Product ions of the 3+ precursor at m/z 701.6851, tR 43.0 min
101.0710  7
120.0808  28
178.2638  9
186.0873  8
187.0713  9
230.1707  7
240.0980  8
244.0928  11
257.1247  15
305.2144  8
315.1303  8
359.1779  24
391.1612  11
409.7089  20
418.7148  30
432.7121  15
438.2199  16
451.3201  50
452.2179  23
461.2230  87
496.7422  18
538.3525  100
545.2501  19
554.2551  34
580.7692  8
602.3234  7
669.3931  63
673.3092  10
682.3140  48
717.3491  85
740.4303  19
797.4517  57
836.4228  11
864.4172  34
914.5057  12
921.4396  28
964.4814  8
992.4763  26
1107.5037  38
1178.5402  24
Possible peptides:
1) [+304.2071]-H[+15.9949]SGDFGADAQGAMSK[+304.2071] | 70%
Neutral mass: 2102.033 Da
What each peak is: y1 +K[+304.2071] = 451.3201, y2 +S = 538.3525, y3 +M = 669.3931, y4 +A = 740.4303, y5 +G = 797.4517, b3 +[+304.2071]-H[+15.9949]SG = 602.3234, b4 +D = 717.3491, b4^2 = 359.1779, b5 +F = 864.4172, b5^2 = 432.7121, b6 +G = 921.4396, b6^2 = 461.2230, b7 +A = 992.4763, b7^2 = 496.7422, b8 +D = 1107.5037, b8^2 = 554.2551, b9 +A = 1178.5402, b11^2 +QG = 682.3140, b6-H2O^2 = 452.2179, b8-H2O^2 = 545.2501, b9-H2O^2 = 580.7692, b11-H2O^2 = 673.3092, a5 = 836.4228, a7 = 964.4814, internal QG = 186.0873, internal AD = 187.0713, internal GAD = 244.0928, internal AQG = 257.1247, internal DAQ = 315.1303, internal DFGA = 391.1612, Q immonium = 101.0710, F immonium = 120.0808, intact tag = 305.2144

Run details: organism=Mus musculus. Sample conditions: material: heart. The digest was prepared with trypsin. The fragmentation method was HCD, and the measurements were made on Orbitrap Fusion Lumos.